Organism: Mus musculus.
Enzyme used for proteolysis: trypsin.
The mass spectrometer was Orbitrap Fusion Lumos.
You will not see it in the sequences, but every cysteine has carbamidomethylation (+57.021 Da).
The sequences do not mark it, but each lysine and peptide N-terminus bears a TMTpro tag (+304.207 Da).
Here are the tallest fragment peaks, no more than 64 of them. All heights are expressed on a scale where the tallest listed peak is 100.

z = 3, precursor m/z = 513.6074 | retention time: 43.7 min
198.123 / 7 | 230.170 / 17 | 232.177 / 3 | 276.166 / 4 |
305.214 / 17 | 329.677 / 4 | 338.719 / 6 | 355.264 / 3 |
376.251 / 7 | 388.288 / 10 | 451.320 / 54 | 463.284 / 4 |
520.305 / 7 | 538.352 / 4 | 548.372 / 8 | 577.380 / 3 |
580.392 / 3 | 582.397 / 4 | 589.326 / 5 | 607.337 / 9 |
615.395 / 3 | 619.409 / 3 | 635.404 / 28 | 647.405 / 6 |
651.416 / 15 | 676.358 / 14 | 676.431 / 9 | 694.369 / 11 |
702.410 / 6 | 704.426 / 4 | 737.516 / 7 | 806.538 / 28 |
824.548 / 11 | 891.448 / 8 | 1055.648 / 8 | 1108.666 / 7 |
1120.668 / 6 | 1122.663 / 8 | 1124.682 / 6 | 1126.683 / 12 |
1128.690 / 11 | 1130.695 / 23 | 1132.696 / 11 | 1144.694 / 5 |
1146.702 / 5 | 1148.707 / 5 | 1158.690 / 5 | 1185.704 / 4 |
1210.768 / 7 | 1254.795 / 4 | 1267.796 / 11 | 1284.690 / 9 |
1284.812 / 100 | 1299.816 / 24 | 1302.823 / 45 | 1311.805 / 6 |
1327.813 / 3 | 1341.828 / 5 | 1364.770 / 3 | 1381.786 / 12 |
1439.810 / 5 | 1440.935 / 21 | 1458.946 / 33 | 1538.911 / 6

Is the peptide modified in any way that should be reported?
Yes. The peptide carries the following: phosphorylation on S8.

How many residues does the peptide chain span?
The peptide has 10 residues.

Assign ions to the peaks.
305.214 -> tag ion, 338.719 -> y4-H3PO4++, 376.251 -> b1, 451.320 -> y1, 463.284 -> b2, 520.305 -> b3, 589.326 -> b4-H2O, 607.337 -> b4, 619.409 -> y3-H3PO4, 676.358 -> b5-H2O, 676.431 -> y4-H3PO4, 694.369 -> b5, 891.448 -> b8-H3PO4

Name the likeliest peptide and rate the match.
ASGSSAGS[+79.9663]VK
Confidence: near certain, 99%

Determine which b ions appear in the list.
b1, b2, b3, b4 and b5.

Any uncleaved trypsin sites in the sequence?
None present.